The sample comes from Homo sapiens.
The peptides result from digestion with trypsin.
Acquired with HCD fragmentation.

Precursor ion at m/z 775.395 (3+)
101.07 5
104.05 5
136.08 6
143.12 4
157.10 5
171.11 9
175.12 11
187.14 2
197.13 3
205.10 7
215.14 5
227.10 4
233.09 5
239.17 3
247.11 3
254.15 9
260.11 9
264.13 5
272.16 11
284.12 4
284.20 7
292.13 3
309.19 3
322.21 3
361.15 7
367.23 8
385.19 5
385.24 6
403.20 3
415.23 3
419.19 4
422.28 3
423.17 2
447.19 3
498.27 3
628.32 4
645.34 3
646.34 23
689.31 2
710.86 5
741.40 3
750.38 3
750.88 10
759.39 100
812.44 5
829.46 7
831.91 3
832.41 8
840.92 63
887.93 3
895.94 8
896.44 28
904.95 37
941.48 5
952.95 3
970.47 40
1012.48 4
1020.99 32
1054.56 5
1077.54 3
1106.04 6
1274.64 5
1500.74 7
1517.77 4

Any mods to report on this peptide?
Nope.

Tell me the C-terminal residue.
R (arginine).

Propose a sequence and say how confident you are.
- LGLTMQYPEGYLEALANRER, probability 99%

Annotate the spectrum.
y1 (175.12), y5 (645.34), y7 (829.46), y7++ (415.23), y11++ (646.34), y12++ (710.86), y13 (1517.77), y13++ (759.39), y14++ (840.92), y15++ (904.95), y16++ (970.47), y17++ (1020.99), y18++ (1077.54), y19++ (1106.04), b2 (171.11), b3 (284.20), b4 (385.24), y5-NH3 (628.32), y6-NH3 (741.40), y7-NH3 (812.44), y8-NH3 (941.48), y9-NH3 (1054.56), y11-NH3 (1274.64), y13-NH3 (1500.74), y13-H2O++ (750.38), y13-NH3++ (750.88), y14-H2O++ (831.91), y14-NH3++ (832.41), y15-H2O++ (895.94), y15-NH3++ (896.44), y17-NH3++ (1012.48), b4-H2O (367.23), b5-H2O (498.27), a2 (143.12), int LT-CO (187.14), int LT-H2O (197.13), int TM-CO (205.10), int LT (215.14), int PE (227.10), int TM (233.09), int GLT-H2O (254.15), int MQ (260.11), int QY-CO (264.13), int GLT (272.16), int PEG (284.12), int QY (292.13), int TMQ (361.15), int GLTM (403.20), int MQY (423.17), int YPEG (447.19), int PEGYLE (689.31), imm(Q) (101.07), imm(M) (104.05), imm(Y) (136.08)